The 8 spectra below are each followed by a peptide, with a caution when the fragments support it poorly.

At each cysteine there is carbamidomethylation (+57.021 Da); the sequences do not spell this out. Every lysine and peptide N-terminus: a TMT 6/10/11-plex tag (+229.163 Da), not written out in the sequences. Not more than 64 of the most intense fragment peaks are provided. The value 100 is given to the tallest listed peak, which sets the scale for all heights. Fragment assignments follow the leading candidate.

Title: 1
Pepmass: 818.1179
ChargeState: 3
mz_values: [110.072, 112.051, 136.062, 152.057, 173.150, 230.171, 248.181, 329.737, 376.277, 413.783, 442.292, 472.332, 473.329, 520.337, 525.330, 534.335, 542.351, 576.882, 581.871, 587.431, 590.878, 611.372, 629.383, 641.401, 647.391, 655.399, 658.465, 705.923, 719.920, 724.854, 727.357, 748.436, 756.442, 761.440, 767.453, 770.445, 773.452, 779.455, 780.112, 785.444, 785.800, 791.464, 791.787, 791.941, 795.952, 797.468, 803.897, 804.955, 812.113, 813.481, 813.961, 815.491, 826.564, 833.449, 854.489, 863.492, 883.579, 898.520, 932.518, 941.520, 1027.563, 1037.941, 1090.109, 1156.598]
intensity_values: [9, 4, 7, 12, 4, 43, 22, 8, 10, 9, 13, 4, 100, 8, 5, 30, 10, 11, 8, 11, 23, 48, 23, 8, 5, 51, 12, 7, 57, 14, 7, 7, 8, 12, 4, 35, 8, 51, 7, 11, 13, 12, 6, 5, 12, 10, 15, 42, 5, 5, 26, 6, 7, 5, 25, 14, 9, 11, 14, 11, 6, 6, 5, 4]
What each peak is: y1 = 376.28; y2 = 473.33; y4 = 727.36; b1 = 587.43; b2 = 658.47; b2(2+) = 329.74; b4 = 826.56; b4(2+) = 413.78; b5 = 883.58; b5(2+) = 442.29; b7(2+) = 534.34; b8(2+) = 590.88; b9(2+) = 655.40; b10(2+) = 719.92; b11(2+) = 770.45; b12(2+) = 813.96; b13(2+) = 863.49; y3-H3PO4 = 542.35; y4-H3PO4 = 629.38; y6-H3PO4 = 815.49; b7-H2O(2+) = 525.33; b8-H2O(2+) = 581.87; b11-H2O(2+) = 761.44; b12-H2O(2+) = 804.96; b13-H2O(2+) = 854.49; b15-H3PO4(2+) = 941.52; precursor-H2O(3+) = 812.11; tag ion = 230.17
Peptide: KAPAGPSLEETSVSS(ph)PK
Assignment confidence: 90%
Close rivals: KAPAGPSLEETSVS(ph)SPK (prob. 5%)
The doubt is over which residue is modified.
Calculated monoisotopic mass: 2451.3231 Da | Precursor mass error: +3.6 ppm | Organism: Homo sapiens

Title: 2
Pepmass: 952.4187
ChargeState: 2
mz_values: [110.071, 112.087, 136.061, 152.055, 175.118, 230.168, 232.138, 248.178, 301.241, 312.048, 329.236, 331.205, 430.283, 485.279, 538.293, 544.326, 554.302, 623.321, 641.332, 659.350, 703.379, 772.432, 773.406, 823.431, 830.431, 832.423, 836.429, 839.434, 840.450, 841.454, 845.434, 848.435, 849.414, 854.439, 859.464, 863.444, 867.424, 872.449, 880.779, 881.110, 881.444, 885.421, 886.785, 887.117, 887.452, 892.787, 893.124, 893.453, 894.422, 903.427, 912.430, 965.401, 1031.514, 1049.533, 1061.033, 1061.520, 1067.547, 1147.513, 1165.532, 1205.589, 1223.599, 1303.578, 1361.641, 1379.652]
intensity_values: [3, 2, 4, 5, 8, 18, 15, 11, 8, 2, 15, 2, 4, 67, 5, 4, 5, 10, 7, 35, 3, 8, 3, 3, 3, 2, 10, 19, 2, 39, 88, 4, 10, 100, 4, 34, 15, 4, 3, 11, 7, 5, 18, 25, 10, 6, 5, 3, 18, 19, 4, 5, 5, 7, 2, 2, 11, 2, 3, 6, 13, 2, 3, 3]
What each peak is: y1 = 175.12; y2 = 232.14; y3 = 331.21; y5 = 485.28; y9 = 965.40; b1 = 329.24; b2 = 430.28; b3 = 544.33; b4 = 659.35; b5 = 772.43; b8 = 1165.53; y6-H3PO4 = 554.30; y9-H3PO4 = 867.42; b6-H3PO4 = 841.45; b8-H3PO4 = 1067.55; b8-H2O = 1147.51; a1 = 301.24; precursor-H3PO4(2+) = 903.43; immonium R-NH3 = 112.09; tag ion = 230.17
Peptide: VTNDIS(ph)PESS(ph)PGVGR
Assignment confidence: 98%
Calculated monoisotopic mass: 1902.8328 Da | Precursor mass error: -5.2 ppm | Organism: Homo sapiens

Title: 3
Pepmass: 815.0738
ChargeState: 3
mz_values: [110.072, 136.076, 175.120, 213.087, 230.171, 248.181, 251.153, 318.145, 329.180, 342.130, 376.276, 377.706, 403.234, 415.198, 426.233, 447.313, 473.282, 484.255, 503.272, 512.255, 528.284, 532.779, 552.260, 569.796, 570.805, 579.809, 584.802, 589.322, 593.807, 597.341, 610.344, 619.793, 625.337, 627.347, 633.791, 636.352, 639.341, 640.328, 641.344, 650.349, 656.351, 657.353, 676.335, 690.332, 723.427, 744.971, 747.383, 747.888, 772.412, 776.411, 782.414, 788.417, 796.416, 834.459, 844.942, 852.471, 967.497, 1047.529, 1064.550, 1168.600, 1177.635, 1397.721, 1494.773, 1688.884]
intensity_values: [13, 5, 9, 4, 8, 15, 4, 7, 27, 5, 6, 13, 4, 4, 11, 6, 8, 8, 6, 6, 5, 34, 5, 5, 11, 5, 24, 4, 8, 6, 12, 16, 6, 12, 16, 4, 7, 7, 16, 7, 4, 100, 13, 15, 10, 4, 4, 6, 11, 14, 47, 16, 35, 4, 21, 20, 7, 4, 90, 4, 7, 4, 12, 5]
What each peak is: y1 = 175.12; y4 = 473.28; y5 = 610.34; y6 = 723.43; y7 = 852.47; y8 = 967.50; y8(2+) = 484.26; y9 = 1064.55; y9(2+) = 532.78; y10 = 1177.64; y10(2+) = 589.32; y12 = 1397.72; y13 = 1494.77; y13(2+) = 747.89; y14(2+) = 796.42; y15 = 1688.88; y15(2+) = 844.94; b2(2+) = 251.15; b8(2+) = 552.26; b9(2+) = 633.79; b10(2+) = 690.33; y7-H2O = 834.46; y9-NH3 = 1047.53; b4-H3PO4 = 657.35; b4-H3PO4(2+) = 329.18; b5-H3PO4(2+) = 377.71; b6-H3PO4(2+) = 426.23; b8-H3PO4(2+) = 503.27; b9-H3PO4 = 1168.60; b9-H3PO4(2+) = 584.80; b10-H3PO4(2+) = 641.34; b12-H3PO4(2+) = 747.38; precursor-H3PO4(3+) = 782.41; PD internal = 213.09; PGY internal = 318.15; PDE internal = 342.13; PPGY internal = 415.20; PPPGY internal = 512.26; PPGYI internal = 528.28; PPPGYI internal = 625.34; immonium H = 110.07; immonium Y = 136.08; tag ion = 230.17
Peptide: DRSS(ph)PPPGYIPDELHQVAR
Assignment confidence: 95%
Calculated monoisotopic mass: 2442.1896 Da | Precursor mass error: +4.1 ppm | Organism: Homo sapiens

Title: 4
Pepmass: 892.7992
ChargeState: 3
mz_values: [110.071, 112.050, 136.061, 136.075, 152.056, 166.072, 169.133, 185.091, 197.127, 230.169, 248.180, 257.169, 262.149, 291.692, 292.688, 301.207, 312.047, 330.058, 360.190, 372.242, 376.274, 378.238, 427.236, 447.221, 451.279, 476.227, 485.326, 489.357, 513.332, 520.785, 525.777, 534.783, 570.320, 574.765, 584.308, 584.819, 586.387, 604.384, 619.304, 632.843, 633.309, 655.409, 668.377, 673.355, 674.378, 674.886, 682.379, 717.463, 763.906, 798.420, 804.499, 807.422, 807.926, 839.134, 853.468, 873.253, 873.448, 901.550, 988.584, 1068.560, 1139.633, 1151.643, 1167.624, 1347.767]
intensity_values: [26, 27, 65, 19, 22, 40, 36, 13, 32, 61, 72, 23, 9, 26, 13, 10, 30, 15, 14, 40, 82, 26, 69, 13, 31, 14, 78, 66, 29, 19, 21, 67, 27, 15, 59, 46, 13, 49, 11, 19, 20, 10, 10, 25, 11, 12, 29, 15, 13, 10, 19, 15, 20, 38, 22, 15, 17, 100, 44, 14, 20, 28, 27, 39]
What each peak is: y1 = 376.27; y2 = 489.36; y3 = 604.38; y4 = 717.46; y5 = 804.50; y6 = 901.55; y6(2+) = 451.28; y7 = 988.58; y8 = 1151.64; y10 = 1347.77; b3 = 586.39; b4-H2O = 655.41; PVY internal = 360.19; PVYS internal = 447.22; immonium Y = 136.08; tag ion = 230.17
Peptide: RSLSM(ox)DS(ph)QVPVYSPSIDLK
Assignment confidence: 80%
Close rivals: RSLS(ph)M(ox)DSQVPVYSPSIDLK (prob. 15%)
The doubt is over which residue is modified.
Organism: Homo sapiens

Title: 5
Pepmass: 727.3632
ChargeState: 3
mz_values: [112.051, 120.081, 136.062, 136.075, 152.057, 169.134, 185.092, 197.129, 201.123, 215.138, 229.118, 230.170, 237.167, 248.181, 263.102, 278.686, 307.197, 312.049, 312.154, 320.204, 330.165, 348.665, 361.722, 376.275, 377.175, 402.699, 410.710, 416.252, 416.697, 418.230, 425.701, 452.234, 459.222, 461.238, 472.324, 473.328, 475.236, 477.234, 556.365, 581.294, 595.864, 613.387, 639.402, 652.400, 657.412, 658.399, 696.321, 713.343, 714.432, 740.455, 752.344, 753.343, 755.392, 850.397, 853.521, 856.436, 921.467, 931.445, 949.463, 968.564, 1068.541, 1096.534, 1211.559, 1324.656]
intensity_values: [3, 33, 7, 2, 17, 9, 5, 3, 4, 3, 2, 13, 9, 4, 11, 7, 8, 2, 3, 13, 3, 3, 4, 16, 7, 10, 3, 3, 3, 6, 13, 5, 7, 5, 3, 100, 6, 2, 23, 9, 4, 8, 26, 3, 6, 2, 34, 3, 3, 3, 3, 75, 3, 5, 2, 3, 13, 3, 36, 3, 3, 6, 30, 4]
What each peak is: y1 = 376.28; y2 = 473.33; y2(2+) = 237.17; y4 = 755.39; y5 = 856.44; b2 = 418.23; b3 = 581.29; b4 = 696.32; b5 = 753.34; b6 = 850.40; b7 = 949.46; b8 = 1096.53; b9 = 1211.56; y3-H3PO4 = 556.37; y3-H3PO4(2+) = 278.69; y4-H3PO4 = 657.41; b7-H2O = 931.45; a7 = 921.47; a8 = 1068.54; PV-CO internal = 169.13; PV internal = 197.13; DL-CO internal = 201.12; LT internal = 215.14; DL internal = 229.12; FD internal = 263.10; DLT-H2O internal = 312.15; DLT internal = 330.17; PVFD internal = 459.22; FDLT internal = 477.23; immonium F = 120.08; immonium Y = 136.08; tag ion = 230.17
Peptide: GMYDGPVFDLTTT(ph)PK
Assignment confidence: 99%
Calculated monoisotopic mass: 2179.0678 Da | Precursor mass error: -0.0 ppm | Organism: Homo sapiens

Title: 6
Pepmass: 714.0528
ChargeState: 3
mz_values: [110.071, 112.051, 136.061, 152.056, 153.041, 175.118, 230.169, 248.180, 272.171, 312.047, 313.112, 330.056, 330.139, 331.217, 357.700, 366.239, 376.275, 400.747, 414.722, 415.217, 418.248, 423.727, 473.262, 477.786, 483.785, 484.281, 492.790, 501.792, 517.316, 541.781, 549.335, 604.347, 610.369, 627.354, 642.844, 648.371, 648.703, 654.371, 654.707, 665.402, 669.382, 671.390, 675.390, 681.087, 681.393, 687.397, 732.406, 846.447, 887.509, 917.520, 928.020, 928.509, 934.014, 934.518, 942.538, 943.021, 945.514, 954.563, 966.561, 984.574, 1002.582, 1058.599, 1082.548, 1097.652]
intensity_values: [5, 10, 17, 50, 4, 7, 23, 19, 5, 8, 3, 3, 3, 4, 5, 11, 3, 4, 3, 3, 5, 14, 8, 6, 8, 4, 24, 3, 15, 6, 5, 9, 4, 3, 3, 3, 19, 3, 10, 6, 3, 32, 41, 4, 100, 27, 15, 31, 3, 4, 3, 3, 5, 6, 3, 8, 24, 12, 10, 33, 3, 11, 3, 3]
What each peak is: y1 = 175.12; y4(2+) = 366.24; y7 = 1082.55; y7(2+) = 541.78; b1 = 331.22; b2 = 418.25; b3 = 517.32; b4 = 604.35; b5 = 732.41; b6 = 846.45; b7 = 945.51; b8 = 1058.60; y5-H3PO4(2+) = 400.75; y7-H3PO4 = 984.57; y7-H3PO4(2+) = 492.79; y8-H3PO4 = 1097.65; y8-H3PO4(2+) = 549.34; a7 = 917.52; precursor-H3PO4(3+) = 681.39; SQN internal = 330.14; tag ion = 230.17
Peptide: TSVSQNVIPSS(ph)AQKR
Assignment confidence: 75%
Close rivals: TSVSQNVIPS(ph)SAQKR (prob. 25%)
The doubt is over which residue is modified.
Organism: Homo sapiens

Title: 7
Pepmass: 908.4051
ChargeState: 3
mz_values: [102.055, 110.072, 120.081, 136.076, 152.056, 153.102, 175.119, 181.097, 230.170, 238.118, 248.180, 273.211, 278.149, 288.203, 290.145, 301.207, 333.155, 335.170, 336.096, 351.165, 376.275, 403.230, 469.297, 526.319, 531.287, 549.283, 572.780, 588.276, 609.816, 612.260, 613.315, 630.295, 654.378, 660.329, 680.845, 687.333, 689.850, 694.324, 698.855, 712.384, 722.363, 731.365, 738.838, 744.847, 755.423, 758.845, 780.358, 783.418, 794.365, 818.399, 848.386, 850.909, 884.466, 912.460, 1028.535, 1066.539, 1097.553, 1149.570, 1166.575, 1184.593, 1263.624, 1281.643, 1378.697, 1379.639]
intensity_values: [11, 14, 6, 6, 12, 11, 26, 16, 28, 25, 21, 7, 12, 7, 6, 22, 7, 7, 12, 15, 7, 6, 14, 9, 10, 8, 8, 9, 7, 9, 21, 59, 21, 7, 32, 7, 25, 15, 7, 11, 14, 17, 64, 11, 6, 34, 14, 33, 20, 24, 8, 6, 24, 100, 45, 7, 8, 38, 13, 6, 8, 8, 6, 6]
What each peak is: y1 = 175.12; y2 = 290.15; y3 = 403.23; y4 = 531.29; y5 = 660.33; y6 = 731.37; y7 = 818.40; y9 = 1028.54; y13(2+) = 738.84; b1 = 301.21; b3 = 469.30; b4 = 526.32; b5 = 654.38; b6 = 783.42; b7 = 912.46; b9 = 1066.54; y10-H3PO4 = 1097.55; y10-H3PO4(2+) = 549.28; y11-H3PO4 = 1184.59; y12-H3PO4 = 1281.64; y13-H3PO4 = 1378.70; y13-H3PO4(2+) = 689.85; y14-H3PO4(2+) = 780.36; b10-H3PO4 = 1149.57; a1 = 273.21; a6 = 755.42; a7 = 884.47; PGT(ph) internal = 336.10; PAGQEE internal = 612.26; immonium E = 102.06; tag ion = 230.17
Peptide: APAGQEEPGT(ph)PPSS(ph)PLSAEQLDR
Assignment confidence: 98%
Calculated monoisotopic mass: 2722.2091 Da | Precursor mass error: -5.7 ppm | Organism: Homo sapiens

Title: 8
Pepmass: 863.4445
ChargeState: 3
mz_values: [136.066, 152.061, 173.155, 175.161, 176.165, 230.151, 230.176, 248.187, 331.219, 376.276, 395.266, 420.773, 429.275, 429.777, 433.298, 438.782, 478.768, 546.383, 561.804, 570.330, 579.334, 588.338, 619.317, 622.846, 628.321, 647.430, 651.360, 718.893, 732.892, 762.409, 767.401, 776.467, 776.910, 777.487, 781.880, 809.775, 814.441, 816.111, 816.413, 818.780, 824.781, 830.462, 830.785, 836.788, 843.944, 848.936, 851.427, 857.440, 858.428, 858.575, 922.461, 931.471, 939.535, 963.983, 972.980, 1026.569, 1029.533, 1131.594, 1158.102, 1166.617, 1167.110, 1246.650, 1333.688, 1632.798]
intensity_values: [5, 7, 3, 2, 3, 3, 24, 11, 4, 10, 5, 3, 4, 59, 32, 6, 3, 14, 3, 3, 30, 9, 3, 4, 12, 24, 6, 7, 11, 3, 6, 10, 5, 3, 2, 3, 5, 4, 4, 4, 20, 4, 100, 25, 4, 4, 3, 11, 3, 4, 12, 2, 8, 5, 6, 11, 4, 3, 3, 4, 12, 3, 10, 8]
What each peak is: y1 = 376.28; y2 = 433.30; y3 = 546.38; y4 = 647.43; y5 = 776.47; y6 = 939.54; y7 = 1026.57; y9 = 1246.65; y10 = 1333.69; y13 = 1632.80; b1 = 331.22; b3(2+) = 395.27; b4(2+) = 478.77; b7(2+) = 628.32; b10(2+) = 781.88; b4-H3PO4(2+) = 429.78; b6-H2O(2+) = 561.80; b7-H3PO4(2+) = 579.33; b7-H2O(2+) = 619.32; b8-H3PO4(2+) = 622.85; b9-H3PO4(2+) = 651.36; b10-H3PO4(2+) = 732.89; b13-H3PO4(2+) = 922.46; b14-H3PO4(2+) = 972.98; b15-H3PO4(2+) = 1029.53; precursor-H3PO4(3+) = 830.79; precursor-H2O(3+) = 857.44
Peptide: TTKS(ph)PSDSGYSYETIGK
Assignment confidence: 98%
Calculated monoisotopic mass: 2587.3027 Da | Precursor mass error: +3.5 ppm | Organism: Homo sapiens

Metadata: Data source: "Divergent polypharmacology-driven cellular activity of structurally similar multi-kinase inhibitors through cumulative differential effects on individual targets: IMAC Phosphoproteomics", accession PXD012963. Organism: Homo sapiens. The study compares two structurally related multi-kinase inhibitors, foretinib and cabozantinib, in lung cancer cells to explain their different anticancer activity. This dataset holds IMAC phosphoproteomics of H1155 cells treated with either drug or DMSO in duplicate, with all six samples combined in one TMT 6-plex pool and split into fractions. The instrument in this experiment was Q Exactive.